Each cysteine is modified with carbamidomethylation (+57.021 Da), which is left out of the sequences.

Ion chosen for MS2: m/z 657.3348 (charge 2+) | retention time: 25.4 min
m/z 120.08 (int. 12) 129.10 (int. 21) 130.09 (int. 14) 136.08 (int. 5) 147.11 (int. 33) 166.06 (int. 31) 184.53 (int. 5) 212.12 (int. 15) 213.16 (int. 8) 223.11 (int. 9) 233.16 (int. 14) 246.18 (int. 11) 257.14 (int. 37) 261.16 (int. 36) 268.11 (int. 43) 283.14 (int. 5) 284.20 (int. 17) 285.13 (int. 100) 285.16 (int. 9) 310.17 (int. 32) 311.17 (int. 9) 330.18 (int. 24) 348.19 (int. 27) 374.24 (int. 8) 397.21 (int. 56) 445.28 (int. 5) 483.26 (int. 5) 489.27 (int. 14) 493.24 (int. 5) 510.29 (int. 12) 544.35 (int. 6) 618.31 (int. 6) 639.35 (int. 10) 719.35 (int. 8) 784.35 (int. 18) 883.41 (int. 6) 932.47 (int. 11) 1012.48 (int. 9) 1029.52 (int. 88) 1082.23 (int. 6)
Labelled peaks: 147.11 = y1+; 246.18 = y2+; 489.27 = y4+; 618.31 = y5+; 719.35 = y6+; 932.47 = y8+; 1029.52 = y9+; 285.13 = b2+; 129.10 = y1-H2O+; 130.09 = y1-NH3+; 1012.48 = y9-NH3+; 257.14 = a2+; 311.17 = int. PNV; 120.08 = imm. F
Assignment: FHPNVTENEVK
Reliability: 90%
Modifications: none
Intensity explained: 47%
Bond coverage: 7 of 10
Precursor neutral mass: 1312.655 Da
Residues the ladder does not order: F1-H2, N4-V5, N8-E9

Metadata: The proteins were cleaved with trypsin. Mass spectrometer: Q Exactive HF. Fragmentation method: HCD.